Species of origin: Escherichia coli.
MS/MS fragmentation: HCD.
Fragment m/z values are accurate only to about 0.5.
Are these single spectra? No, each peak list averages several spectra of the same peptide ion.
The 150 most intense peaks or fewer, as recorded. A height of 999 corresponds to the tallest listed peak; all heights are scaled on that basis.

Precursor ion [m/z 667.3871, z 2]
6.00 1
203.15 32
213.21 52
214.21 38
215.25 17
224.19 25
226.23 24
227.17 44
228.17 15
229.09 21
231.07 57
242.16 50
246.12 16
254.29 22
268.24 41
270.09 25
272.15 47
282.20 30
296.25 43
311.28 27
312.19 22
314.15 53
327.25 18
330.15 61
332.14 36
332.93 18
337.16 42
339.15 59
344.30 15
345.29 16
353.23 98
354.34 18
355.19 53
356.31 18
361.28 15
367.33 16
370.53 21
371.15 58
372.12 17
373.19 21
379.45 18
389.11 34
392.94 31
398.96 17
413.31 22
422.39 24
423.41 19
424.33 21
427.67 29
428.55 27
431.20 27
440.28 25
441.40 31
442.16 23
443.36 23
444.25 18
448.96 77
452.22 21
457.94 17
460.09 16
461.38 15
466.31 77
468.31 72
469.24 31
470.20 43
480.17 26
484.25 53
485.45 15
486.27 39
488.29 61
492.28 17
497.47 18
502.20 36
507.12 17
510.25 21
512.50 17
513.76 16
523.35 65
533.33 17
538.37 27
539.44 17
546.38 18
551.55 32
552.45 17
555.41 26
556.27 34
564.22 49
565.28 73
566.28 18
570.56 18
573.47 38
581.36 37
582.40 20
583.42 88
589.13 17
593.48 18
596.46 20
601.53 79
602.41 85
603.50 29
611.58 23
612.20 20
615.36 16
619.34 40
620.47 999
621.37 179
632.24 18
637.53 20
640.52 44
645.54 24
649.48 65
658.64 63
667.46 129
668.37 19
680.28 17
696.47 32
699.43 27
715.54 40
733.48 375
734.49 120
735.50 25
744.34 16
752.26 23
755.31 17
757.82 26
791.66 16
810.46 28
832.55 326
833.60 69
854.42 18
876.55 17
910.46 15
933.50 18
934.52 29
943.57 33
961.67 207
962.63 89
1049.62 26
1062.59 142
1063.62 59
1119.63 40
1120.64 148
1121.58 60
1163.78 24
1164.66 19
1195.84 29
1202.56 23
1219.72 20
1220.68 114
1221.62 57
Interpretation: IGTTEVIPGL[Label:13C(6)]AEK
Match probability: 0.99
PTMs: a heavy SILAC label on L10
Formula: C53[13C]6H102N14O20
Theoretical neutral mass: 1332.7596 Da
Intensity explained: 49%
Protein's organism: Escherichia coli
Order not fixed by the main ion series: L10-K13
Assignments:
mz,ion
272.15,b3
330.15,y3-NH3
355.19,b4-H2O
356.31,b4-H2O iso1
373.19,b4
466.31,y4
484.25,b5-H2O
485.45,b5-H2O iso1
502.20,b5
523.35,y5
583.42,b6-H2O
602.41,y6-H2O
603.50,y6-H2O iso1
620.47,y6
621.37,y6 iso1
696.47,b7-H2O
715.54,y7-H2O
733.48,y7
734.49,y7 iso1
832.55,y8
833.60,y8 iso1
943.57,y9-H2O
961.67,y9
962.63,y9 iso1
1062.59,y10
1063.62,y10 iso1
1163.78,y11
1164.66,y11 iso1
1220.68,y12
1221.62,y12 iso1